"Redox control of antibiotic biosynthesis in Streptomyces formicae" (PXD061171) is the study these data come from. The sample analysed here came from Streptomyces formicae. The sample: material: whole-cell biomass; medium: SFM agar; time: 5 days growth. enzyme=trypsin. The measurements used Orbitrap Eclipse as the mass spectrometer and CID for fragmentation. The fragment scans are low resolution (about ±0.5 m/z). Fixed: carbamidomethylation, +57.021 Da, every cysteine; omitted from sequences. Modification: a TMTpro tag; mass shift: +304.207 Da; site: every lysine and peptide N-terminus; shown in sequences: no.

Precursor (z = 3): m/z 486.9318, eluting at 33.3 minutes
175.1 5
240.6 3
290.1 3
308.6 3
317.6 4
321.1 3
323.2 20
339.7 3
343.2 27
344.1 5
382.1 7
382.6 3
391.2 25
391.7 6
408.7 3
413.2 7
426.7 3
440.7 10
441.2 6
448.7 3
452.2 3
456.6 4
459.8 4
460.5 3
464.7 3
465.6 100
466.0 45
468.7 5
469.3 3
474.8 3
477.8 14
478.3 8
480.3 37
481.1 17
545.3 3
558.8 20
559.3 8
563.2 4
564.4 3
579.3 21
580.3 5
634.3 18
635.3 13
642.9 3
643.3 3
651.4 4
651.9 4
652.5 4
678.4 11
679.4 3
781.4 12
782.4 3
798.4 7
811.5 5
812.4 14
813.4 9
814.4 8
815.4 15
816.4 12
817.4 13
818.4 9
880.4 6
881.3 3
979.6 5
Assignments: 175.1 is y1 +R, 343.2 is y3 +PA, 480.3 is y4 +H, 240.6 is y4(2+), 579.3 is y5 +V, 290.1 is y5(2+), 678.4 is y6 +V, 339.7 is y6(2+), 413.2 is y7(2+) +M[Oxidation], 448.7 is y8(2+) +A, 563.2 is b4, 634.3 is b5 +A, 781.4 is b6 +M[Oxidation], 880.4 is b7 +V, 440.7 is b7(2+), 979.6 is b8 +V, 558.8 is b9(2+) +H, 642.9 is b11(2+) +PA, 545.3 is b4-H2O, 391.2 is a2 or b6(2+), 580.3 is y5+i, 679.4 is y6+i, 782.4 is b6+i, 881.3 is b7+i
Ranked matches:
1. GGGSAM[Oxidation]VVHPAR, 99%
Chemical formula: C55[13C]7H104N18[15N]2O18S
Mass error: +0.1 ppm
Share of listed intensity explained: 37%
Backbone bonds with an ion: 7 of 11
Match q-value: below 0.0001
Source protein: Glutathione hydrolase proenzyme (KY5_6696, A0A291QJS0)